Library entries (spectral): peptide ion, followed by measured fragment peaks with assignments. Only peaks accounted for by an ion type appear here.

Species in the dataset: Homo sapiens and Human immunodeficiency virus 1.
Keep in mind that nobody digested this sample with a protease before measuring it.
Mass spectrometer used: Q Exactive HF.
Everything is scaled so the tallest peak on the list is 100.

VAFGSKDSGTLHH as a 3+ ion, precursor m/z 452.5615
110.071 (60)(Imm-H)  120.081 (39)(Imm-F)  143.118 (61)(a2)  156.077 (81)(y1)
171.113 (39)(b2)  191.118 (8)(int AF-CO)  198.123 (3)(int SK-H2O)  205.097 (4)(int FG)
216.134 (6)(int SK)  219.113 (4)(int AF)  275.125 (18)(y2-H2O)  293.135 (8)(y2)
388.182 (3)(b8-NH3^2)  406.219 (4)(y3)  507.267 (3)(y4)  564.288 (6)(y5)
651.320 (14)(y6)  748.335 (2)(y7-H2O)  766.346 (21)(y7)  894.439 (9)(y8)
981.473 (12)(y9)  1020.483 (12)(y10-H2O)  1038.495 (50)(y10)  1167.552 (22)(y11-H2O)
1185.562 (100)(y11)  1238.589 (10)(y12-H2O)  1256.600 (51)(y12)
Confidence: 99%

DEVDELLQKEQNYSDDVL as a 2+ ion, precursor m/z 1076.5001
187.108 (23)(int VD-CO)  203.066 (9)(int SD)  215.102 (27)(int VD)  217.082 (23)(a2)
231.061 (7)(int DD)  231.170 (12)(y2)  242.150 (13)(int LQ)  243.134 (6)(int EL)
245.077 (100)(b2)  250.119 (15)(int NY-CO)  278.114 (12)(int NY)  318.093 (59)(int SDD)
326.135 (7)(b3-H2O)  330.130 (14)(int DDV)  344.145 (53)(b3)  358.161 (36)(int DEL)
386.203 (6)(int QKE)  417.162 (26)(int SDDV)  441.161 (9)(b4-H2O)  457.229 (8)(int VDEL)
459.172 (24)(b4)  471.244 (16)(int DELL)  473.187 (12)(int EVDE)  481.156 (36)(int YSDD)
548.256 (7)(y5)  570.205 (11)(b5-H2O)  588.215 (41)(b5)  673.304 (10)(a6)
683.288 (11)(b6-H2O)  701.299 (97)(b6)  721.342 (9)(b12^2)  796.370 (14)(b7-H2O)
814.380 (62)(b7)  942.439 (21)(b8)  1199.578 (48)(b10)  1210.556 (25)(y10)
1309.621 (11)(b11-H2O)  1327.634 (50)(b11)  1338.613 (13)(y11)  1434.686 (13)(y12-NH3)
1441.678 (30)(b12)  1451.702 (19)(y12)
Confidence: 99%

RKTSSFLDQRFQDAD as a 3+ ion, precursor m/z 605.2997
134.045 (9)(y1)  187.071 (5)(y2-H2O)  205.082 (5)(y2)  462.200 (3)(int FQDA)
679.388 (14)(a6)  683.863 (4)(b11^2)  689.371 (2)(b6-H2O)  707.382 (11)(b6)
751.334 (3)(y6)  792.469 (26)(a7)  802.454 (2)(b7-H2O)  820.465 (4)(b7)
861.383 (2)(y7-H2O)  862.366 (3)(y7-NH3)  879.393 (8)(y7)  935.492 (22)(b8)
976.408 (2)(y8-H2O)  977.395 (2)(y8-NH3)  994.419 (11)(y8)  1219.649 (13)(b10)
1466.785 (6)(a12)  1494.778 (25)(b12)  1592.781 (15)(b13-NH3)  1609.804 (100)(b13)
1652.842 (2)(a14)  1680.840 (15)(b14)
Confidence: 98%